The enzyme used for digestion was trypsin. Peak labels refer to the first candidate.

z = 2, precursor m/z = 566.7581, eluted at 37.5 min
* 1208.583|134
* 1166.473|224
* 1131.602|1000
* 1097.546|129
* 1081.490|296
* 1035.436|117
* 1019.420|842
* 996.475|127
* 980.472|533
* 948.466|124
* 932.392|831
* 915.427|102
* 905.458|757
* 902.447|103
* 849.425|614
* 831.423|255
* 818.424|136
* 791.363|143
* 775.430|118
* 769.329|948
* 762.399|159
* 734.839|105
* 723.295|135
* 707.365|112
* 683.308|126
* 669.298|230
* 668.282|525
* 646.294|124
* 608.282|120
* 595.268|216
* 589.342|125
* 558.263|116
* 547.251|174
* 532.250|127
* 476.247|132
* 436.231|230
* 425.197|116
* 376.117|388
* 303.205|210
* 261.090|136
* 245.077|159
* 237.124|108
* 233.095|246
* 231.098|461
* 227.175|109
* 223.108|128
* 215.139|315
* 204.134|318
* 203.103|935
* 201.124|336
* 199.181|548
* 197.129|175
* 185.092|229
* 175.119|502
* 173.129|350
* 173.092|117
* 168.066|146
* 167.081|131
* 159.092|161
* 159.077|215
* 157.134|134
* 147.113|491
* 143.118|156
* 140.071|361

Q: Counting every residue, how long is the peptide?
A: 10 residues.

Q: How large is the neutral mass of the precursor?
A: (m/z − 1.00728) × 2 = 1131.502 Da.

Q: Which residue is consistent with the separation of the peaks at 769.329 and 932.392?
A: The two peaks differ by 163.063; this matches tyrosine (Y), residue mass 163.063.

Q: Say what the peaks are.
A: 173.129 (a2), 175.119 (y1), 201.124 (b2), 436.231 (y4), 668.282 (y6), 769.329 (y7), 932.392 (y8), 1019.420 (y9)

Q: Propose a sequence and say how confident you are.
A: LSYTCEGGFR
Assignment confidence: 0.99

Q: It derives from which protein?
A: Complement factor H (CFH, P08603), residues 897 to 906.